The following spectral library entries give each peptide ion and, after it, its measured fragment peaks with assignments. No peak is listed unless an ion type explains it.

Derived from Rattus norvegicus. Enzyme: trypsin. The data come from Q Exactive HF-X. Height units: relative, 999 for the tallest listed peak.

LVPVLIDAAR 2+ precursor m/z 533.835
[213.16,76] = b2 / [310.21,148] = b3 / [317.19,270] = y3 / [427.76,137] = y8(2+) / [432.22,172] = y4 / [545.30,320] = y5 / [658.39,999] = y6 / [757.46,229] = y7 / [854.51,460] = y8
Confidence: 0.99

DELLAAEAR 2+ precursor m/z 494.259
[217.08,550] = a2 / [229.13,77] = y2-NH3 / [245.08,999] = b2 / [246.16,348] = y2 / [358.16,222] = b3 / [375.20,37] = y3 / [446.24,230] = y4 / [500.25,60] = y5-NH3 / [517.27,790] = y5 / [630.36,762] = y6 /
[743.44,263] = y7
Confidence: 0.99

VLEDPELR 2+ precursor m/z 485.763
[213.16,142] = b2 / [257.65,29] = y4(2+) / [271.18,28] = y2-NH3 / [288.20,228] = y2 / [358.16,21] = internal-LED / [417.25,21] = y3 / [496.29,18] = y4-H2O / [497.27,44] = y4-NH3 / [514.30,999] = y4 / [629.32,126] = y5 /
[740.36,42] = y6-H2O / [758.37,302] = y6 / [871.45,116] = y7
Confidence: 0.99

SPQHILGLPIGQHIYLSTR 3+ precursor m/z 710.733
[284.20,269] = internal-ILG / [295.14,166] = b3-H2O / [363.20,156] = y3 / [445.25,306] = y7(2+) / [450.21,406] = b4 / [476.29,196] = y4 / [535.30,216] = a5 / [537.79,164] = y9(2+) / [563.30,326] = b5 / [639.35,888] = y5 /
[642.86,999] = y11(2+) / [646.37,126] = internal-PQHILG / [676.38,160] = b6 / [727.91,182] = y13(2+) / [733.41,211] = b7 / [752.43,671] = y6 / [784.46,455] = y14(2+) / [840.99,122] = y15(2+) / [846.48,406] = b8 / [889.49,483] = y7 /
[1017.54,105] = y8 / [1074.57,553] = y9 / [1187.65,201] = y10 / [1241.70,106] = b12 / [1284.71,527] = y11
Confidence: 0.99

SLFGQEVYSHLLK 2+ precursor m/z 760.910
[201.12,999] = b2 / [260.20,270] = y2 / [315.13,193] = internal-GQE / [338.18,216] = internal-SHL / [348.19,186] = b3 / [373.28,238] = y3 / [388.16,177] = internal-YSH / [462.20,203] = internal-FGQE / [487.23,97] = internal-VYSH / [510.34,383] = y4 /
[516.25,131] = b5-NH3 / [549.80,197] = y9-H2O(2+) / [578.80,271] = y10-NH3(2+) / [587.32,198] = y10(2+) / [597.37,546] = y5 / [660.85,214] = y11(2+) / [859.50,686] = y7 / [970.53,179] = y8-H2O / [988.54,708] = y8 / [1099.59,90] = y9-NH3 /
[1116.61,175] = y9 / [1156.60,214] = y10-NH3 / [1173.62,896] = y10 / [1320.69,352] = y11
Confidence: 0.99